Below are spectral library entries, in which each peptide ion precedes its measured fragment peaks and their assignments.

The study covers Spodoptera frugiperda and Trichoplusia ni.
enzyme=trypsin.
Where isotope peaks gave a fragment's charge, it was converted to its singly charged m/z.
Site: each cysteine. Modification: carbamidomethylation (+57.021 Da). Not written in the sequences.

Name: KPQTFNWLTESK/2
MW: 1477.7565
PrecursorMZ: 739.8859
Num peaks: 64
110.072 20
115.087 14
120.081 30 imm F
122.072 7
129.102 100 y1-H2O
130.065 11
130.086 35 y1-NH3
133.043 9
136.076 14
147.113 52 y1
159.092 29 imm W
165.139 7
171.113 7
175.119 22
197.129 10 int(LT-H2O)
198.124 13 int(PQ-CO)
199.071 8
203.103 19 int(TE-CO)
209.128 12 b2-NH3
215.139 10 int(LT)
216.134 24 y2-H2O
226.119 32 int(PQ)
226.154 29 b2
231.097 24 int(TE)
234.145 95 y2
244.093 7
309.156 7 int(PQT-H2O)
327.167 19 int(PQT)
335.144 8
336.203 17 b3-H2O
337.187 7 b3-NH3
345.177 32 y3-H2O
354.213 11 b3
363.189 21 y3
464.236 45 y4
577.320 17 y5
588.274 7 int(PQTFN)
660.279 7
684.257 7
716.371 13 b6
746.360 9
757.333 9
763.400 16 y6
774.359 14 int(PQTFNW)
842.425 8
870.409 7
874.427 9
877.440 13 y7
902.451 33 b7
935.458 8
965.369 7
1010.552 13
1015.537 15 b8
1024.510 15 y8
1081.554 7
1107.582 6
1125.559 37 y9
1145.597 9
1236.594 7 y10-NH3
1253.611 15 y10
1332.659 22 b11
1350.672 42 y11
1460.749 26
1477.761 32
Confidence in the match: secure

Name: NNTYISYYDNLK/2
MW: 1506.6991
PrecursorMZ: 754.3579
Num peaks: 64
110.072 37
120.081 37
129.102 21 y1-H2O
130.087 11 y1-NH3
133.043 9
136.076 60 imm Y
147.113 23 y1
155.081 10
157.134 10
169.097 33
174.055 18
175.119 13
184.073 20
185.165 16
186.124 11
195.040 10
201.124 10
202.050 7
204.134 10
212.067 32 b2-NH3
213.087 8
215.139 9
217.135 8
226.119 15
229.094 64 b2
230.114 39
235.119 7
237.122 7
245.131 9
267.108 12
274.122 11
279.134 16
282.180 15
295.104 12
300.138 79
301.187 34
312.130 43 b3-H2O
313.111 13 b3-NH3
330.141 22 b3
343.197 16
354.140 7
357.213 11 y3-NH3
369.225 34
374.240 20 y3
385.227 44
393.140 9 int(YDN)
395.266 8
413.222 100
430.171 8
475.190 9 b4-H2O
489.206 7
489.268 16 y4
498.311 26
517.203 11
526.307 25
652.332 18 y5
654.322 10
668.338 7
756.315 7
815.393 12 y6
817.387 21
902.426 42 y7
1015.510 26 y8
1178.580 10 y9
Confidence in the match: secure

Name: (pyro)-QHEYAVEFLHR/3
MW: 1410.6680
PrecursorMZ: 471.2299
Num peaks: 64
110.072 23 imm H
120.081 100 imm F
127.087 4
129.066 5
129.102 20
130.087 6
136.076 9 imm Y
143.118 6
146.060 3
147.113 12
156.593 5 y2²⁺
158.092 5 y1-NH3
159.077 5
165.102 4
173.129 44
174.055 7
175.119 40 y1
183.113 4
185.165 5
197.128 3
199.180 3
201.123 26 int(VE-CO)
213.160 3
215.139 4
221.103 13 a2
226.155 4
229.118 5 int(VE)
231.096 4
240.098 3
244.094 4
244.166 27
245.073 4
248.161 8
249.099 24 b2
254.147 11
270.145 6
272.172 16
288.203 6
295.153 8 y2-NH3
312.179 25 y2
323.171 4
331.198 3
341.182 12
350.145 3 a3
359.194 7
378.141 35 b3
387.272 5
425.263 21 y3
500.356 8
513.209 13 a4
541.204 40 b4
572.331 30 y4
605.315 7
612.240 38 b5
629.400 7
683.362 9 y5-H2O
683.370 4
701.374 23 y5
711.304 5 b6
713.425 6
726.413 5
743.441 27
800.442 4 y6
840.350 3 b7
Confidence in the match: secure